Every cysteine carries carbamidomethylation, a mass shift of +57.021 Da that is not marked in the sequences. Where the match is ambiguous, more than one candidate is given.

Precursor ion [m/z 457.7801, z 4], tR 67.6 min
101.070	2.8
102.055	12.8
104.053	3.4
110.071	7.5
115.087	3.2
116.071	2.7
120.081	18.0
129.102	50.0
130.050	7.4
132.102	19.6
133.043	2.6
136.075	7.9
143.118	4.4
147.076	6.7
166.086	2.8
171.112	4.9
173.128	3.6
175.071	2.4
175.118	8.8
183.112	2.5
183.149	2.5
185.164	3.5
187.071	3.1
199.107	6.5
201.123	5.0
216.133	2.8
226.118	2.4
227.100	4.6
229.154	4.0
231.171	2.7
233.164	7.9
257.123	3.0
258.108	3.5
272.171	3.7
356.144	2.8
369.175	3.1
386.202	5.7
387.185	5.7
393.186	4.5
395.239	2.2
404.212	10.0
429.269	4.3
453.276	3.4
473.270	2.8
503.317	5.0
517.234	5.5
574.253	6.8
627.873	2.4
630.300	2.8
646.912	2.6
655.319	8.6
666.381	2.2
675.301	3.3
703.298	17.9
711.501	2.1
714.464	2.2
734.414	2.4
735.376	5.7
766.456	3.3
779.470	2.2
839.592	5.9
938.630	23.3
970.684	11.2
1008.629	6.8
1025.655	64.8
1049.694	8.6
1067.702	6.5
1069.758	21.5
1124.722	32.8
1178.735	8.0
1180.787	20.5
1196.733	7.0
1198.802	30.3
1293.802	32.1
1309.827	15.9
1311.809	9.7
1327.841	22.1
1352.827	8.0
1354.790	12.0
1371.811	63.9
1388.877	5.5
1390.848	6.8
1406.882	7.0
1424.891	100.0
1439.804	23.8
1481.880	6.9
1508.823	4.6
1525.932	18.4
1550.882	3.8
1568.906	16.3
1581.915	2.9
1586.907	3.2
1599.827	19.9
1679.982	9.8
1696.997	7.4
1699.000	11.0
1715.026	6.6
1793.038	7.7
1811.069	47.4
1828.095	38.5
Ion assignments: 132.102 y1, 231.171 y2, 970.684 y8, 1069.758 y9, 1198.802 y10, 1327.841 y11, 1424.891 y12, 1525.932 y13, 216.133 b2, 404.212 b4, 630.300 b6, 1696.997 b15, 1180.787 y10-H2O, 1309.827 y11-H2O, 1406.882 y12-H2O, 199.107 b2-NH3, 386.202 b4-H2O, 387.185 b4-NH3, 1679.982 b15-NH3, 453.276 prec-H2O(4+), 1828.095 prec, 356.144 PEE internal, 102.055 imm(E)
Sequence: KSSTPEEVKKRKKAVL (confidence 99%)
Formula: C80H146N24O24
Error: -1.6 ppm
Share of listed intensity explained: 34%
Bond coverage: 9 of 15
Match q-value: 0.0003
Measured neutral mass: 1827.091 Da
Order taken from the database: K1-S2, K9-A14

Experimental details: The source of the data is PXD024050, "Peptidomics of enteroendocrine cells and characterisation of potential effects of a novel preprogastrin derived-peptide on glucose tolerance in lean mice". The sample is from Mus musculus. Enzyme: none (no digestion step). Source instrument: Q Exactive.